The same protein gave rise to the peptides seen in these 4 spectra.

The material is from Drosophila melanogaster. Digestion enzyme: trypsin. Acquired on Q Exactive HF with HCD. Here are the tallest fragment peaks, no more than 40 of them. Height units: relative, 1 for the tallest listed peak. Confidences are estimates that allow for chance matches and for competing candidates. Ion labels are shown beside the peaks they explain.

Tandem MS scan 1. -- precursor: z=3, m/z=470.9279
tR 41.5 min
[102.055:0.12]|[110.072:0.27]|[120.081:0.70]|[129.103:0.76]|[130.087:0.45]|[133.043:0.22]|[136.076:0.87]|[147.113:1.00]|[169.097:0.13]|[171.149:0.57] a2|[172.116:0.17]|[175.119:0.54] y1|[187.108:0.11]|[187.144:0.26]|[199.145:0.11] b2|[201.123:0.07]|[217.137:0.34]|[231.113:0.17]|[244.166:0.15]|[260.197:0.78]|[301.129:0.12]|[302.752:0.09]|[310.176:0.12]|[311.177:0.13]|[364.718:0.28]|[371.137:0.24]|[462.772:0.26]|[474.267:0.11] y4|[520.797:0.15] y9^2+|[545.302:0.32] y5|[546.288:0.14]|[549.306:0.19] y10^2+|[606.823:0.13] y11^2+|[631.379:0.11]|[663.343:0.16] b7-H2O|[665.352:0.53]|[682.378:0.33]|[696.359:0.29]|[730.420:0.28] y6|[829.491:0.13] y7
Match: VVDGPNVK[Carbamidomethyl]ALADR
Probability: 90%
Also possible: n/a

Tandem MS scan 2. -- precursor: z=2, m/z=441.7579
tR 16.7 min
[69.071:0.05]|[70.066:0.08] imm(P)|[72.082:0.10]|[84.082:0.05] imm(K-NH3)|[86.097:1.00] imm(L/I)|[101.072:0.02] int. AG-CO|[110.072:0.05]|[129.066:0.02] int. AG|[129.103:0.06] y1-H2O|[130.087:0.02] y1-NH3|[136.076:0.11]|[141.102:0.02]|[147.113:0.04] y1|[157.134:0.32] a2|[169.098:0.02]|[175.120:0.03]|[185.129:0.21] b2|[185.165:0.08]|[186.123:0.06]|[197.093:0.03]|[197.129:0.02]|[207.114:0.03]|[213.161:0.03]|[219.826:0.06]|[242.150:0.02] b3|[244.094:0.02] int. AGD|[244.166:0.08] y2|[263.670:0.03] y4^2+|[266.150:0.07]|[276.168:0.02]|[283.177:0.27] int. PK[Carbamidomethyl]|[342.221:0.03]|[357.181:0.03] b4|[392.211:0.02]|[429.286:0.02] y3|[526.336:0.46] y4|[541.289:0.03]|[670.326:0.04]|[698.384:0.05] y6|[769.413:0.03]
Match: IAGDPK[Carbamidomethyl]PK
Probability: 90%
Also possible: n/a

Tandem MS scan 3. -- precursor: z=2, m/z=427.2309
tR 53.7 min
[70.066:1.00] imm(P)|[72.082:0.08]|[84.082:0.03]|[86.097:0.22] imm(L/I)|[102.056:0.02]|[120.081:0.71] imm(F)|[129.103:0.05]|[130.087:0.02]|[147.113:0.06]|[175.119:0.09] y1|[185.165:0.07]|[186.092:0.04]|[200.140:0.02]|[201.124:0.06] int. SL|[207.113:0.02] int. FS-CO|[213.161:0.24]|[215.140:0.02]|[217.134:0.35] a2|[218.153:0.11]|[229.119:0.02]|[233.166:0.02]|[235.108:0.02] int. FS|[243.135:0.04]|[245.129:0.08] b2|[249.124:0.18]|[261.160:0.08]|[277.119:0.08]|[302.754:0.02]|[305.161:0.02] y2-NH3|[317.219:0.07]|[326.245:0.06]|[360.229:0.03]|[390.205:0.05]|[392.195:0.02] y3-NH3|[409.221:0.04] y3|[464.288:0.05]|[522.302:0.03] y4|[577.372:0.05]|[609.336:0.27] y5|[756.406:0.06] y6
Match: PFSLSFR
Probability: 98%
Also possible: n/a

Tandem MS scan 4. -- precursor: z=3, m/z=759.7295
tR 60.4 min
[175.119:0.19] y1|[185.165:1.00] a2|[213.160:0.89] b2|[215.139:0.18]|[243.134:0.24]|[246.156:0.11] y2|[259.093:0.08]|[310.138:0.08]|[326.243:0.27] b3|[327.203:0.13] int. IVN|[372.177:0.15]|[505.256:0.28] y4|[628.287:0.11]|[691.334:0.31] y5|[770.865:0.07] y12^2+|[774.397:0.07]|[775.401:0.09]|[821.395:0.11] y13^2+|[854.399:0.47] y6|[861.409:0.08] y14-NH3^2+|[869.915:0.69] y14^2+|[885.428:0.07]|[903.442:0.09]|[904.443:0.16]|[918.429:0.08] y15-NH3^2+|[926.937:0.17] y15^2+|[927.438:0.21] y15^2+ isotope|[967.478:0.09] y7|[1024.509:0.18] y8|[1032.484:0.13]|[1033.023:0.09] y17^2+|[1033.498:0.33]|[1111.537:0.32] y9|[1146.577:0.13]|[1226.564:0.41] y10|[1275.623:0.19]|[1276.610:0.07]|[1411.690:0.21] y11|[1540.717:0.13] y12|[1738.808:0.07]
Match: LVIVNPTEK[Carbamidomethyl]DSGIYWC[Carbamidomethyl]VAR
Probability: 85%
Also possible: other, probability 15%

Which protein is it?
Stretchin-Mlck, isoform U (Strn-Mlck, A0A0B4KG35).